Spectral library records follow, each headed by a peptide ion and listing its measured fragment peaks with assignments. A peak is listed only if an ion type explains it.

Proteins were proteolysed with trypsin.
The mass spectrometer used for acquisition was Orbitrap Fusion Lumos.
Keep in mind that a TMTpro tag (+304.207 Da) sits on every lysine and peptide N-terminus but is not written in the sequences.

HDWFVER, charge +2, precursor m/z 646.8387
175.1187 : 37% [y1]
304.1615 : 25% [y2]
305.2141 : 12% [intact tag]
403.2307 : 4% [y3]
442.2730 : 7% [b1]
445.7270 : 12% [b4++]
449.1813 : 6% [internal DWF]
550.2985 : 4% [y4]
557.3004 : 31% [b2]
719.3493 : 4% [y5-NH3]
736.3771 : 100% [y5]
743.3778 : 9% [b3]
851.4023 : 12% [y6]
890.4459 : 8% [b4]
Chance of being right: 99%